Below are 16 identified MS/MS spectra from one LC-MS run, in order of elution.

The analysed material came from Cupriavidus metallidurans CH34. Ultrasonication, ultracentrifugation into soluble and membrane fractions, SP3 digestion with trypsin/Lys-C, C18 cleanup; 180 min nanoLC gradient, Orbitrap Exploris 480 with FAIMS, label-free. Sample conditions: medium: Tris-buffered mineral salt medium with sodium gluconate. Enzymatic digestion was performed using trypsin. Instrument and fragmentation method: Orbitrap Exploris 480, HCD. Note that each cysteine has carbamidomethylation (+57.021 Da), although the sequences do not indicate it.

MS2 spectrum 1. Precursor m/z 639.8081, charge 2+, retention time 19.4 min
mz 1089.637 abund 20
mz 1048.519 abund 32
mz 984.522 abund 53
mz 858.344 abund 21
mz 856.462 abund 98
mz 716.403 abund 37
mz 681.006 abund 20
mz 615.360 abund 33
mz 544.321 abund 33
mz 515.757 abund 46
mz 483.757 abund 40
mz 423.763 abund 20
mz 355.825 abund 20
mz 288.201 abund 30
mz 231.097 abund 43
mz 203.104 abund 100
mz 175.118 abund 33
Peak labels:
175.118	y1 +R
288.201	y2 +L
544.321	y4 +QQ
615.360	y5 +A
716.403	y6 +T
1048.519	y9 +QGM[Oxidation]
231.097	b2 +TE
856.462	y8-64
984.522	y9-64
515.757	y9-18(2+)
203.104	a2
Suggested sequence: TEQGM[Oxidation]TAQQLR, probability 0.99

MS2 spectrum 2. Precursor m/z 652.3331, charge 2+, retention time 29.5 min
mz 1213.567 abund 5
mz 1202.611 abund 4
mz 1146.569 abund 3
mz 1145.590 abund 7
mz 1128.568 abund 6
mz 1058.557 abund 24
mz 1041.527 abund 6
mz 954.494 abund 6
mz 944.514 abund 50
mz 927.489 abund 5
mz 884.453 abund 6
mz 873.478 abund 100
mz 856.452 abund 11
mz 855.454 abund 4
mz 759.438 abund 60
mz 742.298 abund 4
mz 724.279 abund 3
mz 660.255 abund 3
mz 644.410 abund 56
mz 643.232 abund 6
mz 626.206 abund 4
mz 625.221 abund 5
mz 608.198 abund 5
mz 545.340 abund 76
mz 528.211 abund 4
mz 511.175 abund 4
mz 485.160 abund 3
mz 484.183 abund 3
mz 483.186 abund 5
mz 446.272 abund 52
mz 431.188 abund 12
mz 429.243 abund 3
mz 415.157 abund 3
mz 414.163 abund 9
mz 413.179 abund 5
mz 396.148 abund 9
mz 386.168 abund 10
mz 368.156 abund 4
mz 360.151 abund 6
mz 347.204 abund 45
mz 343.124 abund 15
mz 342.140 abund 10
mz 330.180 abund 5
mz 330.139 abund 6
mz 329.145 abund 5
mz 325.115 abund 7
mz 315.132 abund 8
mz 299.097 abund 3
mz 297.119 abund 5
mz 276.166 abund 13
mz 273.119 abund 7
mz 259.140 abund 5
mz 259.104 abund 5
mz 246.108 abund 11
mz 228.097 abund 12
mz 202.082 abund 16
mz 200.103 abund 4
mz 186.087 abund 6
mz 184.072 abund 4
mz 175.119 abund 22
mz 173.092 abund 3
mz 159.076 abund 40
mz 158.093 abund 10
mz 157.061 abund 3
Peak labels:
175.119	y1 +R
276.166	y2 +T
347.204	y3 +A
446.272	y4 +V
545.340	y5 +V
644.410	y6 +V
759.438	y7 +D
873.478	y8 +N
944.514	y9 +A
1058.557	y10 +N
1145.590	y11 +S
1202.611	y12 +G
159.076	b2 +TG
246.108	b3 +S
360.151	b4 +N
431.188	b5 +A
660.255	b7 +ND
158.093	y1-17
259.140	y2-17
330.180	y3-17
429.243	y4-17
856.452	y8-17
927.489	y9-17
1041.527	y10-17
1128.568	y11-17
228.097	b3-18
342.140	b4-18
343.124	b4-17
413.179	b5-18
414.163	b5-17
643.232	b7-17
742.298	b8-17
173.092	int(AT)
184.072	int(SN-18)
186.087	int(NA)
202.082	int(SN)
259.104	int(GSN)
273.119	int(SNA)
329.145	int(NDV)
330.139	int(GSNA)
415.157	int(NAND)
Suggested sequence: TGSNANDVVVATR, probability 0.99

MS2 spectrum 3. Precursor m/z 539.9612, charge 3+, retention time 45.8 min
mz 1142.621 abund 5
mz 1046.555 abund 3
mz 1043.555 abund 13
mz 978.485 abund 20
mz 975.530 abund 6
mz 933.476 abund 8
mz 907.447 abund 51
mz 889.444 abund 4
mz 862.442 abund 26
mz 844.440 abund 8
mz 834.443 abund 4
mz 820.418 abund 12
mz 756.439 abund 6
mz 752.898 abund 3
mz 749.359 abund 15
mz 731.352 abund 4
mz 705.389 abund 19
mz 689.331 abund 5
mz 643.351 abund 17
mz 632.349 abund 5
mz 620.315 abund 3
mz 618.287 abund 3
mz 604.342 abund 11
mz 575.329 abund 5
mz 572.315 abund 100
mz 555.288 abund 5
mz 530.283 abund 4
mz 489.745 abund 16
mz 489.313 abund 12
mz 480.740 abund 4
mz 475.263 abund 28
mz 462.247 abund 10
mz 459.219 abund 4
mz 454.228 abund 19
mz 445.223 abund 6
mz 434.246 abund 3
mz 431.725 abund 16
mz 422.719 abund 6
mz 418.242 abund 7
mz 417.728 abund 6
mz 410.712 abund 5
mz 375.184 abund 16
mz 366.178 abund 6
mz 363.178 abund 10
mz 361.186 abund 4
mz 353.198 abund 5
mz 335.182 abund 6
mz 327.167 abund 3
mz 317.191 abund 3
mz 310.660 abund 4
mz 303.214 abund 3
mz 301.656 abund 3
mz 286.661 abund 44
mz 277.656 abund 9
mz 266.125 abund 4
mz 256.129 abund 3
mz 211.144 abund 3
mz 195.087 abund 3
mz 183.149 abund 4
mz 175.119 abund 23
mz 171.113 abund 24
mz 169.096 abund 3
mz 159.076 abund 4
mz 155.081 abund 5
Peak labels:
175.119	y1 +R
317.191	y3 +AA
418.242	y4 +T
475.263	y5 +G
572.315	y6 +P
286.661	y6(2+)
643.351	y7 +A
756.439	y8 +L
1043.555	y11 +GTE
1142.621	y12 +V
752.898	y16(2+)
211.144	b2 +IP
575.329	b6
632.349	b7 +G
862.442	b9 +TE
431.725	b9(2+)
975.530	b10 +L
1046.555	b11 +A
555.288	y6-17
277.656	y6-18(2+)
844.440	b9-18
422.719	b9-18(2+)
183.149	a2
834.443	a9
155.081	int(PG)
159.076	int(GT)
169.096	int(PA)
195.087	int(GH)
256.129	int(PGT)
266.125	int(AGH)
327.167	int(APGT)
363.178	int(PAGH)
462.247	int(PAGHV)
Suggested sequence: IPAGHVGTELAPGTAAR, probability 0.99

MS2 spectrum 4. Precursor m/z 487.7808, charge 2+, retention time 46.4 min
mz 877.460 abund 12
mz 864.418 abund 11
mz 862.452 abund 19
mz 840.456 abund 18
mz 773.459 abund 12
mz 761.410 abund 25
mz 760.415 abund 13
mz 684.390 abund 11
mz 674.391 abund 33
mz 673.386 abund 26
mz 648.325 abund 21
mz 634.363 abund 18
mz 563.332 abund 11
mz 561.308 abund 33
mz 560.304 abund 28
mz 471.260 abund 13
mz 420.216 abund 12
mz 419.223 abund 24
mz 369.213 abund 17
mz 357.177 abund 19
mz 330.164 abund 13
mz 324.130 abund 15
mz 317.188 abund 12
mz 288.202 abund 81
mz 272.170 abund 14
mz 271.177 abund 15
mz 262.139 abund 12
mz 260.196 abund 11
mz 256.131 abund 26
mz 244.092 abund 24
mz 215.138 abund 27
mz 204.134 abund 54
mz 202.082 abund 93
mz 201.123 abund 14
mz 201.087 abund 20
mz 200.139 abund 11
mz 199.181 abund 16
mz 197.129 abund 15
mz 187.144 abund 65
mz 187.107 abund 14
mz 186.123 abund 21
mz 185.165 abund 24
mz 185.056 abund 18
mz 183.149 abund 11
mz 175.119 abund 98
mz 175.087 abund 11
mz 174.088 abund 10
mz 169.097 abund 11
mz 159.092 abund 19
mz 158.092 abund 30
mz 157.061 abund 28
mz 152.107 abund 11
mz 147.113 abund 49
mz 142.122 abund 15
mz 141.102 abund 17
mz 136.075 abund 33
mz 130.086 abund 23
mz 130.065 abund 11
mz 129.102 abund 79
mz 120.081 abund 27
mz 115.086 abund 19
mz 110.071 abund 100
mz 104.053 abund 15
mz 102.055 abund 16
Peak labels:
147.113	y1 +K
204.134	y2 +G
419.223	y4 +SQ
760.415	y7 +DLI
215.138	b2 +LT
330.164	b3 +D
129.102	y1-18
130.086	y1-17
186.123	y2-18
187.107	y2-17
197.129	b2-18
187.144	a2
Suggested sequence: LTDLISQGK, probability 0.95

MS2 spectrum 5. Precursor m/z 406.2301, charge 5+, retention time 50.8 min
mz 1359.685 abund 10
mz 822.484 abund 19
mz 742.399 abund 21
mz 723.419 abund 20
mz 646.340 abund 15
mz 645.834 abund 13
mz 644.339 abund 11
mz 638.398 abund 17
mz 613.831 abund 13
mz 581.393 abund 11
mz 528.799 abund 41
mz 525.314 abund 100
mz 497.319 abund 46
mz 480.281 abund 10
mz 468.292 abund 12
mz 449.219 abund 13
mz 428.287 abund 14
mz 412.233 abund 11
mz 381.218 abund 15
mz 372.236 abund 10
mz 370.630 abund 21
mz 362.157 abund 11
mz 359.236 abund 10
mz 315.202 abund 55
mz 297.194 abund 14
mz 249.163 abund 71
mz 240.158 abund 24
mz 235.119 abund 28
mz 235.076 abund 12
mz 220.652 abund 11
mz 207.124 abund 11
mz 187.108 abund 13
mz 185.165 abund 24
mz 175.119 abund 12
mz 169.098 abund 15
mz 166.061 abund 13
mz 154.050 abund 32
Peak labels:
315.202	y3 +PAK
428.287	y4 +L
723.419	y7 +GTH
822.484	y8 +V
480.281	y9(2+) +H
528.799	y10(2+) +P
645.834	y12(2+) +SM[Oxidation]
412.233	b4
525.314	b5 +L
638.398	b6 +L
297.194	y3-18
644.339	b12-17(2+)
497.319	a5
468.292	int(TRPL)
646.340	y12(2+) isotope
Suggested sequence: GTRPLLVSM[Oxidation]PHVGTHLPAK, probability 0.99

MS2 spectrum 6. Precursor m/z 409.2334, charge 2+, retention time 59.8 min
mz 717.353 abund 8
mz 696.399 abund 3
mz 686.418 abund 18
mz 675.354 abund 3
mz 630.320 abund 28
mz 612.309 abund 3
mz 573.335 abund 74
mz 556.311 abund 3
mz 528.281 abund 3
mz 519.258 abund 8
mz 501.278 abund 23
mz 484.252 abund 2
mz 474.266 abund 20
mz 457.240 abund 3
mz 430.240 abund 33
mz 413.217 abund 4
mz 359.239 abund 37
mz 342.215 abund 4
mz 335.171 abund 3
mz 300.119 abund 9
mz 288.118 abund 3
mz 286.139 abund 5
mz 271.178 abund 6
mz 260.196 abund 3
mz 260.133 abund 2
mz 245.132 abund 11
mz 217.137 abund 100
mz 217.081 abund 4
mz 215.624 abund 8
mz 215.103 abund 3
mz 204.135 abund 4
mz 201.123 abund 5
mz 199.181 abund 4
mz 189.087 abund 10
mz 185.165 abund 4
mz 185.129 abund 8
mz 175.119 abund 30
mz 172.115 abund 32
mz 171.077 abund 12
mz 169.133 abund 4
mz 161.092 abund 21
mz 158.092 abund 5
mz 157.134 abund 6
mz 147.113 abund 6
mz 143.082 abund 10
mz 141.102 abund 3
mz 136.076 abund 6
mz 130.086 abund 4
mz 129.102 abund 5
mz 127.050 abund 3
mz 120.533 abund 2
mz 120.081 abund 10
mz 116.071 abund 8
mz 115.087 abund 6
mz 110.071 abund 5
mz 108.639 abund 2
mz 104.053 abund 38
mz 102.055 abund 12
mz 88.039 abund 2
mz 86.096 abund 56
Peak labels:
175.119	y1 +R
359.239	y3 +AL
474.266	y4 +D
573.335	y5 +V
686.418	y6 +I
245.132	b2 +MI
158.092	y1-17
271.178	y2-17
342.215	y3-17
457.240	y4-17
556.311	y5-17
217.137	a2
157.134	int(AL-28)
185.129	int(AL)
215.103	int(VD)
286.139	int(VDA)
86.096	imm. L/I
88.039	imm. D
104.053	imm. M
Suggested sequence: MIVDALR, probability 0.95

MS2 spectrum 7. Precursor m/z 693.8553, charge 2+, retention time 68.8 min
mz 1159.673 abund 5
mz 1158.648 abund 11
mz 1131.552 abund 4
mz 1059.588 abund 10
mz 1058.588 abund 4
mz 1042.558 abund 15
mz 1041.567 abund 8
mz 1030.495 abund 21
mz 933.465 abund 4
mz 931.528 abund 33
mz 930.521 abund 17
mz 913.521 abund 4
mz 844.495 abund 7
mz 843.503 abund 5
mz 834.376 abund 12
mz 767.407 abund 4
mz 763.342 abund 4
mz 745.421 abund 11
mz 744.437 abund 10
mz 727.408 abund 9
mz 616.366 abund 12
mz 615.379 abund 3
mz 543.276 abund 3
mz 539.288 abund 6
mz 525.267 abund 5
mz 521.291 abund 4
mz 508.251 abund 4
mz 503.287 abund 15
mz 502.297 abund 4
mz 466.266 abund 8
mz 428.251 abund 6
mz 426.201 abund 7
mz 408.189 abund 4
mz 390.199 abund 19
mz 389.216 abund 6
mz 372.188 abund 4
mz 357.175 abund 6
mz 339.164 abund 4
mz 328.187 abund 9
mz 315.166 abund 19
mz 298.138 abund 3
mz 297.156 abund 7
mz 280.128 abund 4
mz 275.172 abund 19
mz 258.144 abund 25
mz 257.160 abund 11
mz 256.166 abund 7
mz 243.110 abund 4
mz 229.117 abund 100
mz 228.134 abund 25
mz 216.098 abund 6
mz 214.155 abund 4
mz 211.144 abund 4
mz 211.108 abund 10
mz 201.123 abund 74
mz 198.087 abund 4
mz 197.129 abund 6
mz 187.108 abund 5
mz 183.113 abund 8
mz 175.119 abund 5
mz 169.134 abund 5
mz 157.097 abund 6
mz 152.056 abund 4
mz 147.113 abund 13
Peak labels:
175.119	y1 +R
763.342	y6
834.376	y7 +A
1030.495	y9 +PV
1131.552	y10 +T
157.097	b2 +GV
256.166	b3 +V
Suggested sequence: GVVTPVALCDAER, probability 0.90

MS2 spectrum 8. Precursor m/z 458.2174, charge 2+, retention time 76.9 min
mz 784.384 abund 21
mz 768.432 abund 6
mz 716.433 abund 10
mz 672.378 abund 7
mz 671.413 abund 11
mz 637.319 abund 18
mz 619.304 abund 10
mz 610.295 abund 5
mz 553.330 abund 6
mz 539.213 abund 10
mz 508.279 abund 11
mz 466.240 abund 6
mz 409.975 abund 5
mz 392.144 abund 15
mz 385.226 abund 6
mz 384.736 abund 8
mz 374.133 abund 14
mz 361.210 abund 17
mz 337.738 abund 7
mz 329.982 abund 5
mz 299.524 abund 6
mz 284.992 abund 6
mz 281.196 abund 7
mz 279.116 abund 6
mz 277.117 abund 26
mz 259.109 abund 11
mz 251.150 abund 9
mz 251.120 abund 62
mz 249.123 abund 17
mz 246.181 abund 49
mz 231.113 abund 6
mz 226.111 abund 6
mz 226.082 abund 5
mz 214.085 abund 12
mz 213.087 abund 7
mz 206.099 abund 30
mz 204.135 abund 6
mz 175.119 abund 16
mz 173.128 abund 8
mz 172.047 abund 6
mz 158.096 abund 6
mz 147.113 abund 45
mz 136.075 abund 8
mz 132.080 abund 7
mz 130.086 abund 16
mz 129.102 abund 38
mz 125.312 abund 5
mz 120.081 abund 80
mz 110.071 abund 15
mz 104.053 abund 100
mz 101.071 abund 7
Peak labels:
147.113	y1 +K
246.181	y2 +V
361.210	y3 +D
508.279	y4 +F
637.319	y5 +E
784.384	y6 +F
279.116	b2 +MF
129.102	y1-18
130.086	y1-17
619.304	y5-18
251.120	a2
249.123	int(FE-28)
259.109	int(FE-18)
277.117	int(FE)
374.133	int(EFD-18)
392.144	int(EFD)
539.213	int(FEFD)
104.053	imm. M
120.081	imm. F
Suggested sequence: MFEFDVK, probability 0.99

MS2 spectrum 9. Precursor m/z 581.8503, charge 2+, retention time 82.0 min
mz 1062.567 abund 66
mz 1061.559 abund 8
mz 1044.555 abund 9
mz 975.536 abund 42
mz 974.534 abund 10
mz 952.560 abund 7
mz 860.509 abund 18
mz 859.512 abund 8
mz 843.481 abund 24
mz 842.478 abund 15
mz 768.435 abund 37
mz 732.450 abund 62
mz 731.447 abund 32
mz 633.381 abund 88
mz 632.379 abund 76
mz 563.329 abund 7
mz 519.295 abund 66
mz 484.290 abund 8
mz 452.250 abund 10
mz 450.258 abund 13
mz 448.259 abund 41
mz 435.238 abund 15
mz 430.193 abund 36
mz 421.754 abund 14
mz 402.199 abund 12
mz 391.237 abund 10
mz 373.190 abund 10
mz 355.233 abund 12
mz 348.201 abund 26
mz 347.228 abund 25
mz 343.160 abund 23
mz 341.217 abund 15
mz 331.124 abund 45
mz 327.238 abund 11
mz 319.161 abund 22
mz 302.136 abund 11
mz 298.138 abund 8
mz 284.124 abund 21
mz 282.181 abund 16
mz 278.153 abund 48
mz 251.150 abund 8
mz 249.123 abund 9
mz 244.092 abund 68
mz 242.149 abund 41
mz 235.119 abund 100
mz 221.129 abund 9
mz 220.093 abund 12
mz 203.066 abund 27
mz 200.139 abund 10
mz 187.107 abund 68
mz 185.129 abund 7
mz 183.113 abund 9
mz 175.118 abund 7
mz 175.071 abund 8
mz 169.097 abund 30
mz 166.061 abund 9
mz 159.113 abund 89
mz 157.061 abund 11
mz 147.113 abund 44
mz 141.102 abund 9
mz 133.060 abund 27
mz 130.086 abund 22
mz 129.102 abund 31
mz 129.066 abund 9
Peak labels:
175.118	y1 +R
768.435	y7
952.560	y9 +AL
282.181	b3 +IPA
Suggested sequence: IPALPNAPTLR, probability 0.90
Further peaks fit a co-eluting peptide: VSDQVIAGLMK [z=2] - y1 147.113, b2 187.107, y2 278.153, b3 302.136, y3 391.237, b4 430.193, y4 448.259, y5 519.295, y6 632.379, y7 731.447, y8 859.512, y9 974.534, y10 1061.559

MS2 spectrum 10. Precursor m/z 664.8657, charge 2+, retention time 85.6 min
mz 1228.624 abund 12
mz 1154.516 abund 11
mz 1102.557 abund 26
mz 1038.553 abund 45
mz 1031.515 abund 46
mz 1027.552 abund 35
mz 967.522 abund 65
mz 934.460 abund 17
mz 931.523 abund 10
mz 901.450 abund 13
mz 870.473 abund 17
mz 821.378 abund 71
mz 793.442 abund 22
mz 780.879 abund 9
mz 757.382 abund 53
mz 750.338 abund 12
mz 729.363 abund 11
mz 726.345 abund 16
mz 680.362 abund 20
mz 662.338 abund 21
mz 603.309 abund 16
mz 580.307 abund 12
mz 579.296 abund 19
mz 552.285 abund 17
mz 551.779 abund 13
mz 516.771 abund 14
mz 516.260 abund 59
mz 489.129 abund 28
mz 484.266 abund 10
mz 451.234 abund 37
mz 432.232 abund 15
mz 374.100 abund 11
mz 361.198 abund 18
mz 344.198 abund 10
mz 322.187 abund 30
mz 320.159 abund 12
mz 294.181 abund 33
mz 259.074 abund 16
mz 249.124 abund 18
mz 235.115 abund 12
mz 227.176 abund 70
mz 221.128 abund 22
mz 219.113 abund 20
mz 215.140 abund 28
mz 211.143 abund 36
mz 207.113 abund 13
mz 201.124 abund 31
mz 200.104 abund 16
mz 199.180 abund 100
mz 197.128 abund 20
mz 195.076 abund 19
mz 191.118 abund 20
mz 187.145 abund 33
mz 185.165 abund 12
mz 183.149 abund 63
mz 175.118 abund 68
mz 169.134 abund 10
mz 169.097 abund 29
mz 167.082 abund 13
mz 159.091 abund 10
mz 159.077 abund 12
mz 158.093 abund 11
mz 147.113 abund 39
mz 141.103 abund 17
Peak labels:
175.118	y1 +R
603.309	y5
750.338	y6 +M[Oxidation]
821.378	y7 +A
934.460	y8 +I
1031.515	y9 +P
516.260	y9(2+)
1102.557	y10 +A
551.779	y10(2+)
227.176	b2 +LI
158.093	y1-17
757.382	y7-64
967.522	y9-64
1038.553	y10-64
199.180	a2
552.285	y10(2+) isotope
Suggested sequence: LIAPIAM[Oxidation]EEGLR, probability 0.99

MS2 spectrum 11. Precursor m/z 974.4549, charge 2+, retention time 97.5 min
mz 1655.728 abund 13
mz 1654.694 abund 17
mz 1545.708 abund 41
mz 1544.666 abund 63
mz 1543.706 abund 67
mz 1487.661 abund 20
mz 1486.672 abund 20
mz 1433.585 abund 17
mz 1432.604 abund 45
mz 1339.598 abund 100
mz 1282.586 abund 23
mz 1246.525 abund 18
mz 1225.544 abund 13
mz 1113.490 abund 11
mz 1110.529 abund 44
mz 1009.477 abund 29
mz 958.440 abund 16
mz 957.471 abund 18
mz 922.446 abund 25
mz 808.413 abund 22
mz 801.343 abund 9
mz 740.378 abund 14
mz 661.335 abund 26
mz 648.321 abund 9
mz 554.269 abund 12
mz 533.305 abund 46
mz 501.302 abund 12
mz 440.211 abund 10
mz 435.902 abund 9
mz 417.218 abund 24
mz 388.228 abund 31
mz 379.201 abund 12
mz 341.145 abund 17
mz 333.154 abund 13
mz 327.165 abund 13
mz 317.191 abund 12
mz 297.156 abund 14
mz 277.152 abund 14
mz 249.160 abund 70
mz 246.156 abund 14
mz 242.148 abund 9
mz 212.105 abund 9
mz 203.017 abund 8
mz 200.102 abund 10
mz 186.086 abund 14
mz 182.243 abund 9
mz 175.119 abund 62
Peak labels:
175.119	y1 +R
246.156	y2 +A
317.191	y3 +A
388.228	y4 +A
501.302	y5 +I
661.335	y6 +C
808.413	y7 +F
922.446	y8 +N
1009.477	y9 +S
1110.529	y10 +T
1225.544	y11 +D
1282.586	y12 +G
1339.598	y13 +G
1486.672	y14 +F
1543.706	y15 +G
277.152	b2 +YL
1654.694	y16-17
648.321	b6-18
249.160	a2
186.086	int(QG)
242.148	int(LQ)
333.154	int(QGF)
Suggested sequence: YLQGFGGDTSNFCIAAAR, probability 0.99

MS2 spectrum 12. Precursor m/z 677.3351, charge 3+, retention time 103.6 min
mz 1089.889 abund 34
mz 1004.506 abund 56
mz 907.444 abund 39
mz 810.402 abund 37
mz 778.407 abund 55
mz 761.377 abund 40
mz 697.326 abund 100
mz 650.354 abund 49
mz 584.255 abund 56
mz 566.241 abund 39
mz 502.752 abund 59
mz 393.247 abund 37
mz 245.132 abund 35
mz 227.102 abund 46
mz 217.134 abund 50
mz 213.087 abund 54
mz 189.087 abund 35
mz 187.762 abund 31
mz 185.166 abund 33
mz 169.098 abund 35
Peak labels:
393.247	y3 +FVK
650.354	y6 +AAD
778.407	y7 +Q
907.444	y8 +E
1004.506	y9 +P
502.752	y9(2+)
584.255	b5
697.326	b6 +L
810.402	b7 +L
761.377	y7-17
566.241	b5-18
213.087	int(DP)
217.134	int(ML-28)
227.102	int(PE)
245.132	int(ML)
Suggested sequence: LDHSMLLTDPEQAADFVK, probability 0.90

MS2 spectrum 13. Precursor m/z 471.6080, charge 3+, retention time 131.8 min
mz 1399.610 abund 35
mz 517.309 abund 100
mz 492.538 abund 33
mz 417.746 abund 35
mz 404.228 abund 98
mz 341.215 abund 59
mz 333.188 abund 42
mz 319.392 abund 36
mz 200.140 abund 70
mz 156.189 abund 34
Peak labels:
333.188	y3 +TGR
404.228	y4 +A
517.309	y5 +L
341.215	b3 +NIL
200.140	a2
Suggested sequence: NILLIDDVLATGR, probability 0.90

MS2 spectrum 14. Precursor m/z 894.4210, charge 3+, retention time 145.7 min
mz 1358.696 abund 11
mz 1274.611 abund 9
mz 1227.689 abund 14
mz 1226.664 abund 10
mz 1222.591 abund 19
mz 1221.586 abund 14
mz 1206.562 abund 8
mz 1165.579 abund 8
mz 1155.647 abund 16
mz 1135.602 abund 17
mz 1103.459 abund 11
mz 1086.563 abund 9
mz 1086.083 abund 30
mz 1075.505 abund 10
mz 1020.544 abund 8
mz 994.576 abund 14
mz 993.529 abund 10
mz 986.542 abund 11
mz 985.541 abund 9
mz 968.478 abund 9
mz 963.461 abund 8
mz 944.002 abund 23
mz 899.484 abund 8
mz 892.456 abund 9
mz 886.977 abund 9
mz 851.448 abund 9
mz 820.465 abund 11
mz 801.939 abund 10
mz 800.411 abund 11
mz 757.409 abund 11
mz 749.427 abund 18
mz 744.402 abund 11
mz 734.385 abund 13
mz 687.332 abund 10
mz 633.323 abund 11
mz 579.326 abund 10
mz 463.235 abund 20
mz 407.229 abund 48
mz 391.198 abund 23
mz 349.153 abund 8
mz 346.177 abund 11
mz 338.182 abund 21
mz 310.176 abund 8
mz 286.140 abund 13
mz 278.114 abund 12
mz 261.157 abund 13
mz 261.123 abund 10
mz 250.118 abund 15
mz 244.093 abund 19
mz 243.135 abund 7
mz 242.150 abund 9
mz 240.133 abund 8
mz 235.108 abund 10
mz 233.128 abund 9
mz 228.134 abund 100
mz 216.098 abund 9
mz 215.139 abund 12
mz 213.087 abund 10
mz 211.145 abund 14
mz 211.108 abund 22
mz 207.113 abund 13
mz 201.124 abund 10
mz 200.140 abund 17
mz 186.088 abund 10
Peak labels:
261.157	y2 +NK
463.235	y4 +AM
734.385	y7 +TGL
892.456	y9 +SA
1221.586	y13
1103.459	b9
1222.591	y13 isotope
Suggested sequence: EWMDQQGLDMLLGGTNSATGLAMNK, probability 0.90

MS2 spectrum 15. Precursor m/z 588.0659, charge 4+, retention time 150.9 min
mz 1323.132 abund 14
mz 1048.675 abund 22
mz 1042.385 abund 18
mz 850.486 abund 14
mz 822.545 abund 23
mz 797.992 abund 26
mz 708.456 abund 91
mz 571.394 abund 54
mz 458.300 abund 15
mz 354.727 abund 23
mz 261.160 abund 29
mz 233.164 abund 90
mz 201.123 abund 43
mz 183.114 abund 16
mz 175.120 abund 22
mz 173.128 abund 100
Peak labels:
175.120	y1 +R
458.300	y4 +VLA
571.394	y5 +L
708.456	y6 +H
354.727	y6(2+)
1048.675	y9 +NII
261.160	b2 +IF
233.164	a2
173.128	int(IS-28)
183.114	int(IS-18)
201.123	int(IS)
Suggested sequence: IFISAGEHDMAENIIHLVLAR, probability 0.90

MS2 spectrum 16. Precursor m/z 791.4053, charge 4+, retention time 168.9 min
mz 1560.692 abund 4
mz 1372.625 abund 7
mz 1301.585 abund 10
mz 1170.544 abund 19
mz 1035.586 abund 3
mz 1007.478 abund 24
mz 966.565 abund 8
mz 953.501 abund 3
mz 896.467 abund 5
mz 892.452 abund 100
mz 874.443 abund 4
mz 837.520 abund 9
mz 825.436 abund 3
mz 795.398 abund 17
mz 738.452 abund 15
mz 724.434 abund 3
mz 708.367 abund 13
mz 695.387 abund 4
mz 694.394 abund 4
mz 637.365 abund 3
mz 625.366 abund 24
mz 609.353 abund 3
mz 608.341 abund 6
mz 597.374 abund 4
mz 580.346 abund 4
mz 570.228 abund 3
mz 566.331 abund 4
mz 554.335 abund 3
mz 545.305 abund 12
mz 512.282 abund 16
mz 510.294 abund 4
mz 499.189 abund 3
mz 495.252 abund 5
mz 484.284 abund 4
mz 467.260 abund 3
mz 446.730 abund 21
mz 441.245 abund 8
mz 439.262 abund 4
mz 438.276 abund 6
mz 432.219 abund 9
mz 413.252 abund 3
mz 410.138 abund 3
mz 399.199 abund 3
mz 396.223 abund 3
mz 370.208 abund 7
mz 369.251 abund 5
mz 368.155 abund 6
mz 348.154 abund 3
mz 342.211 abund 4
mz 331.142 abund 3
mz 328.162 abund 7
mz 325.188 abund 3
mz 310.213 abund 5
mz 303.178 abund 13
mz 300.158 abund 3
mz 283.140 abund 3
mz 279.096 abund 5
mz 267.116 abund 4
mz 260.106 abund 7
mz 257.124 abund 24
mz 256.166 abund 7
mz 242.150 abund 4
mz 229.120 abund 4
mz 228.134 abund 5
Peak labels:
303.178	y3 +GAR
432.219	y4 +E
545.305	y5 +L
708.367	y6 +Y
795.398	y7 +S
892.452	y8 +P
446.730	y8(2+)
1007.478	y9 +D
1170.544	y10 +Y
1301.585	y11 +M
1372.625	y12 +A
1560.692	y14 +GM
257.124	b3 +AGQ
370.208	b4 +I
441.245	b5 +A
512.282	b6 +A
625.366	b7 +L
738.452	b8 +I
837.520	b9 +V
966.565	b10 +E
874.443	y8-18
495.252	b6-17
608.341	b7-17
342.211	a4
413.252	a5
484.284	a6
597.374	a7
228.134	int(VQ)
229.120	int(VE)
242.150	int(QI)
256.166	int(IAA)
260.106	int(AGM)
279.096	int(YD)
300.158	int(LEG)
310.213	int(PLV)
328.162	int(QGAA)
331.142	int(AAGM)
348.154	int(PSY)
369.251	int(IAAL)
410.138	int(MYD)
566.331	int(PLVQGA)
Suggested sequence: AGQIAALIVEPLVQGAAGMAMYDPSYLEGAR, probability 0.99